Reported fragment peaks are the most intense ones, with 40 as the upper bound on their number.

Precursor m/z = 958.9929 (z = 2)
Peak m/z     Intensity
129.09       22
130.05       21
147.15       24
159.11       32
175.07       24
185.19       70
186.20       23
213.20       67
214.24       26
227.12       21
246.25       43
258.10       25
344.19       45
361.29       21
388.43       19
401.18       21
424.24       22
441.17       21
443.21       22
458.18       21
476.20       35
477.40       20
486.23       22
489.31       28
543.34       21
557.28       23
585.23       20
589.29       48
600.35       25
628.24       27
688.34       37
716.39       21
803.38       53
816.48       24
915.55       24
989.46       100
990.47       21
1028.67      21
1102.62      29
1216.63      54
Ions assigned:
m/z 989.46: y8
m/z 185.19: a2
m/z 213.20: b2
m/z 1216.63: y10
m/z 803.38: y7
m/z 589.29: y5
m/z 344.19: y3-NH3
m/z 246.25: y2
m/z 688.34: y6
m/z 476.20: y4
m/z 159.11: imm W
m/z 1102.62: y9
m/z 147.15: y1
m/z 129.09: y1-H2O
m/z 486.23: y8-H2O++
m/z 458.18: y4-H2O
m/z 361.29: y3
m/z 990.47: y8 iso1
m/z 585.23: b6-NH3
Candidate: VLAGM[Oxidation]NVNIWDVLDDVK
Match confidence: 0.99
Modifications: oxidation on M5; Mass error: -0.1 ppm; Matched intensity: 61%; Backbone bonds with an ion: 11 of 16; Observed mass: 1915.971 Da; Order not fixed by the main ion series: V1-L2, A3-V7

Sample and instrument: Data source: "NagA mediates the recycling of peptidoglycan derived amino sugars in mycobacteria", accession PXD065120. The biological material was derived from Mycolicibacterium smegmatis. Sample details: material: whole cells; medium: Middlebrook 7H9; time: mid-exponential phase (OD600 0.8); genotype: nagA deletion mutant. The digest was prepared with trypsin. MS instrument: Orbitrap Fusion. Fragment m/z values are accurate only to about 0.5.